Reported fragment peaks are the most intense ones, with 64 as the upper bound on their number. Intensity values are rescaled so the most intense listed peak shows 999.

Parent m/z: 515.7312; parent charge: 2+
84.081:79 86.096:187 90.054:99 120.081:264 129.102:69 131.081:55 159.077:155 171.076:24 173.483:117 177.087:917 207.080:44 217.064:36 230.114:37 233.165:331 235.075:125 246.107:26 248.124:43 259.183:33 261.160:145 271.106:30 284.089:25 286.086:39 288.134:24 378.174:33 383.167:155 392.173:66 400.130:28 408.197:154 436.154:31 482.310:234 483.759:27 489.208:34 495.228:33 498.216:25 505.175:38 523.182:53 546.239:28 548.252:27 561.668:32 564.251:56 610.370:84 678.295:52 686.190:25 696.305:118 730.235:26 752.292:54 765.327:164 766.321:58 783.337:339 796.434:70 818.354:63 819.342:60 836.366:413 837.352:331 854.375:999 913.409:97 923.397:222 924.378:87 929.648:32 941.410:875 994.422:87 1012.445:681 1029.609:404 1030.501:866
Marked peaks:
86.096  immonium L/I
90.054  y1
120.081  immonium F
159.077  y2-18
177.087  y2
207.080  M[+15.9949]S-28 internal
217.064  M[+15.9949]S-18 internal
230.114  y3-18
233.165  a2
235.075  M[+15.9949]S internal
246.107  SAS internal
248.124  y3
261.160  b2
408.197  b3
436.154  M[+15.9949]SSN internal
495.228  b4
564.251  b5-18
678.295  b6-18
696.305  b6
752.292  y8-18
765.327  b7-18
783.337  b7
836.366  b8-18
837.352  b8-17
854.375  b8
913.409  a9
923.397  b9-18
924.378  b9-17
941.410  b9
Assignment: FIM[+15.9949]SSNSASA
Probability correct: 0.99
Mods: oxidation on M3
Calculated mass: 1029.4437 Da
Mass error: +4.0 ppm
Species: Homo sapiens
Order not shown by the fragments: F1-I2, S5-N6

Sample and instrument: Species sampled: Homo sapiens. Experimental condition: run type: fraction series; strain: SK-N-MC expressing HLA-A*02:01; material: cells; health: Ewing sarcoma; treatment: untreated; extract: HLA class I peptides (bb7.2 immunoprecipitation); fraction: 4. No enzymatic digestion preceded the measurement of these peptides. Tandem mass spectra were obtained on Orbitrap Fusion.